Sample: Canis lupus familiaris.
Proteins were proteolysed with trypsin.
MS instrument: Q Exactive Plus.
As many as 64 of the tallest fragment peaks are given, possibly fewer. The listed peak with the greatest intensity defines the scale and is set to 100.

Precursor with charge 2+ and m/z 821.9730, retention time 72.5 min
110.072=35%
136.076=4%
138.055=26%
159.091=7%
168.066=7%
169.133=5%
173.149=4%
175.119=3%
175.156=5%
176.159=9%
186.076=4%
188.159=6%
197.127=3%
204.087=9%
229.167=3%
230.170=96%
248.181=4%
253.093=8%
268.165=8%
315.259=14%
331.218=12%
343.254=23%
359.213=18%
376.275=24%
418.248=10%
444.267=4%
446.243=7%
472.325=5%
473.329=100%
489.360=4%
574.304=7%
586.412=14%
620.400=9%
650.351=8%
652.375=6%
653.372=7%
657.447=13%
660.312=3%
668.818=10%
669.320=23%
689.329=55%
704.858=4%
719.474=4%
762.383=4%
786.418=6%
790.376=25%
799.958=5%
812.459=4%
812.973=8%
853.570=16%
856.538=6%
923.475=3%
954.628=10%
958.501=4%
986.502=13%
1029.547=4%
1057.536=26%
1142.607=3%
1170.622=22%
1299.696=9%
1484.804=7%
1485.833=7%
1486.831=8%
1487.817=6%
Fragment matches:
376.275,y1 +K[TMT6plex]
473.329,y2 +P
586.412,y3 +L
657.447,y4 +A
853.570,y6 +PV
954.628,y7 +T
359.213,b1 +[TMT6plex]-E
446.243,b2 +S
574.304,b3 +Q
689.329,b4 +D
790.376,b5 +T
986.502,b7 +PV
1057.536,b8 +A
1170.622,b9 +L
331.218,a1
418.248,a2
762.383,a5
958.501,a7
1029.547,a8
812.973,precursor-H2O 2+
169.133,internal PV-CO
197.127,internal PV
268.165,internal PVA
230.170,whole tag
Proposed peptides:
#1 [TMT6plex]-ESQDTPVALPK[TMT6plex] (99%)
PTMs: a TMT 6/10/11-plex tag on the N-terminus and a TMT 6/10/11-plex tag on K11; Formula: C67[13C]8H125N15[15N]2O23; Calculated monoisotopic mass: 1641.9343 Da; Precursor error: -1.8 ppm; Cleavages seen: 9 of 10; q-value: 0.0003; Protein: Apolipoprotein A-IV (APOA4, E2RE76); Residues: 356-366; Taxon: Canis lupus; Neutral mass: 1641.931 Da; Stretches of unproven order: P6-V7